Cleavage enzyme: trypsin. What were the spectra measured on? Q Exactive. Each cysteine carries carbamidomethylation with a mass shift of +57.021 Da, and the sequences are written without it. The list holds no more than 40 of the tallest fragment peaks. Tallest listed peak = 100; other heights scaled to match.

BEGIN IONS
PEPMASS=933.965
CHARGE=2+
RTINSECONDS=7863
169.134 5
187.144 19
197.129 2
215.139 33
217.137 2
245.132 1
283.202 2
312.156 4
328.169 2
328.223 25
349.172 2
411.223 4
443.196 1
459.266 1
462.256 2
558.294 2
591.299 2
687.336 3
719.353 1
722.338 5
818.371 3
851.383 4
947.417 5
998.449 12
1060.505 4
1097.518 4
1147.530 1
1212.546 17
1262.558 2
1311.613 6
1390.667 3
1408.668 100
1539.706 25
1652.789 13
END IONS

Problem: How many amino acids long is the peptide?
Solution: The peptide has 16 residues.

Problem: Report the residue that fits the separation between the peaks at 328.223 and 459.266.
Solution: Peak-to-peak difference 131.043; matches methionine (M), residue mass 131.040.

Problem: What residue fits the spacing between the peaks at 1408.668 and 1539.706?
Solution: The distance between the peaks is 131.038, which fits the residue mass of methionine (M), 131.040.

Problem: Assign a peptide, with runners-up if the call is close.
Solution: TIIMPVDVFEMELSDK
Estimated confidence: high, 99%

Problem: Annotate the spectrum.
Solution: a2 187.144, b2-H2O 197.129, b2 215.139, int. IM-CO 217.137, int. IM 245.132, int. PVD 312.156, int. MPV 328.169, b3 328.223, y3 349.172, int. PVDV 411.223, int. MPVD 443.196, b4 459.266, y4 462.256, int. PVDVF 558.294, y5 591.299, int. PVDVFE 687.336, y6 722.338, y7 851.383, y8 998.449, y9 1097.518, y10 1212.546, y11 1311.613, y12-H2O 1390.667, y12 1408.668, y13 1539.706, y14 1652.789

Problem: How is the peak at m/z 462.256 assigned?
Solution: The ion y4 accounts for m/z 462.256: the last 4 residues (LSDK), charge 1+.

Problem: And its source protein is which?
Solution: Universal stress protein G (uspG, P67093, Salmonella typhimurium), residues 4 to 19 (not unique: other genes encoding it, 2).